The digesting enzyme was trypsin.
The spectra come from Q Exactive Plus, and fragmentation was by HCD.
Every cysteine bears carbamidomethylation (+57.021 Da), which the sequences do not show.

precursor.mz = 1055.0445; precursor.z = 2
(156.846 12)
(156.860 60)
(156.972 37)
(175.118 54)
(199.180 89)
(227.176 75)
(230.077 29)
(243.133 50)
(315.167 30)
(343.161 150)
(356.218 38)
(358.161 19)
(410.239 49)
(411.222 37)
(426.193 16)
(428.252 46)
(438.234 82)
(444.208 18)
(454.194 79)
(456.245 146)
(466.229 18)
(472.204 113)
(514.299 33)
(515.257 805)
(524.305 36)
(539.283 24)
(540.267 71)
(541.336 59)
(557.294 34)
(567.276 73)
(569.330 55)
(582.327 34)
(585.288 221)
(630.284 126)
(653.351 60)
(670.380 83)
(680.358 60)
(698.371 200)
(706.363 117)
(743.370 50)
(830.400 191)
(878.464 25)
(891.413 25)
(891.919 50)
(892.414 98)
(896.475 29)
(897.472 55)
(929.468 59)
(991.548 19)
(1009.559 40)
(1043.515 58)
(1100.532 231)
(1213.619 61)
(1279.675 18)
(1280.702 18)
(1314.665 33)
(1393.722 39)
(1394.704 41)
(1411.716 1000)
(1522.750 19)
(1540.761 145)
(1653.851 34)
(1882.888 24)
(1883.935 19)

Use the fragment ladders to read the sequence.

At charge 2+, a precursor m/z of 1055.0445 gives a neutral mass of 2108.074 Da.

y ions, from the C-terminus, starting at water plus a proton (19.018):
y1 175.118: +156.100 = R
y? 515.257: +340.139 = an open gap
y? 630.284: +115.027 = D
y? 743.370: +113.086 = L/I
y? 830.400: +87.030 = S
y? 929.468: +99.068 = V
y? 1043.515: +114.047 = N
y? 1100.532: +57.017 = G
y? 1213.619: +113.087 = L/I
y? 1314.665: +101.046 = T
y? 1411.716: +97.051 = P
y? 1540.761: +129.045 = E
y? 1653.851: +113.090 = L/I
MH+ exceeds the last y ion by 455.23, corresponding to an open gap

b series | from N-terminus | start H+ (1.007):
b2 227.176: +226.169 = perhaps L/I + L/I
b? 456.245: +229.069 = a gap that could be D + N
b? 569.330: +113.085 = L/I
b? 698.371: +129.041 = E
b? 896.475: +198.104 = a gap that could be P + T
b? 1009.559: +113.084 = L/I

The steps fix {226.169}{229.069}LEPTLGNVSLD{340.139}R, where a mass stands for residues that they leave open. I and L are not distinguished.

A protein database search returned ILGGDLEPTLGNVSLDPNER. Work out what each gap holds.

226.169 Da is IL, whose residues add up to 226.168.
229.069 Da is GGD, whose residues add up to 229.070.
340.139 Da is PNE, whose residues add up to 340.138.
Total: 2108.075 Da calculated, 2108.074 Da from the precursor.

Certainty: very high
Fragment annotation: 175.118 y1; 515.257 y4; 630.284 y5; 743.370 y6; 830.400 y7; 929.468 y8; 1043.515 y9; 1100.532 y10; 1213.619 y11; 1314.665 y12; 1411.716 y13; 706.363 y13(2+); 1540.761 y14; 1653.851 y15; 227.176 b2; 456.245 b5; 569.330 b6; 698.371 b7; 896.475 b9; 1009.559 b10; 1522.750 y14-18; 438.234 b5-18; 680.358 b7-18; 878.464 b9-18; 991.548 b10-18; 199.180 a2; 428.252 a5; 541.336 a6; 670.380 a7; 230.077 int(GGD); 243.133 int(LE); 343.161 int(LGGD); 358.161 int(DLE); 582.327 int(PTLGNV)